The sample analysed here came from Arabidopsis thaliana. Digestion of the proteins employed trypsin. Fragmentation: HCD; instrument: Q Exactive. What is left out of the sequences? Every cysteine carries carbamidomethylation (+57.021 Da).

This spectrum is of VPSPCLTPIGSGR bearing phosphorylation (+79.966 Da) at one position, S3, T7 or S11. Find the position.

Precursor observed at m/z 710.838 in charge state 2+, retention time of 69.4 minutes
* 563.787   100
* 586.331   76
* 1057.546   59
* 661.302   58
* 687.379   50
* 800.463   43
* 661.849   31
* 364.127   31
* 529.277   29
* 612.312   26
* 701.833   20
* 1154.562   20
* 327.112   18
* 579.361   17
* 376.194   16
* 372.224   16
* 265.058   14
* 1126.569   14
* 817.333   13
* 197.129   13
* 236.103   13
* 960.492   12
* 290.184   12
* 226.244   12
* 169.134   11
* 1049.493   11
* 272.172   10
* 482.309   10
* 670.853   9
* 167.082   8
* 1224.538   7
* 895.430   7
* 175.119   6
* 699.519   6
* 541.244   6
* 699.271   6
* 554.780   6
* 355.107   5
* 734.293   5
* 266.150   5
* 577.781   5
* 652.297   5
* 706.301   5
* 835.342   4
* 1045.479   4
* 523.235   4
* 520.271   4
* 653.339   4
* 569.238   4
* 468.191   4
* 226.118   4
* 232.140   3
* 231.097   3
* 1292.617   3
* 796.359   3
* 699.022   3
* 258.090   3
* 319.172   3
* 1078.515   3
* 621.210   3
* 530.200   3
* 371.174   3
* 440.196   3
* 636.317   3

The assignment to S3 agrees with y7 at 687.379, y8 at 800.463 and y10 at 1057.546, while the assignment to T7 does not. Checked against y6 at 586.331, y7 at 687.379 and y10 at 1057.546: S3 fits, no fit for S11. The peptide is VPS(+79.97)PCLTPIGSGR, with the modification on S3.

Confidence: firm
Interpreted peaks: 169.134 (a2) | 175.119 (y1) | 197.129 (b2) | 232.140 (y2) | 258.090 (int. PC) | 265.058 (int. PS(+79.97)) | 266.150 (b3-H3PO4) | 319.172 (y3) | 364.127 (b3) | 371.174 (int. PCL) | 376.194 (y4) | 520.271 (y10-H2O++) | 523.235 (b5-H3PO4) | 529.277 (y10++) | 563.787 (y11-H3PO4++) | 586.331 (y6) | 612.312 (y12-H3PO4++) | 621.210 (b5) | 636.317 (b6-H3PO4) | 652.297 (y12-H2O++) | 661.302 (y12++) | 661.849 (precursor-H3PO4++) | 687.379 (y7) | 701.833 (precursor-H2O++) | 706.301 (a6) | 734.293 (b6) | 800.463 (y8) | 817.333 (b7-H2O) | 835.342 (b7) | 960.492 (y9) | 1045.479 (b9) | 1057.546 (y10) | 1126.569 (y11-H3PO4) | 1224.538 (y11)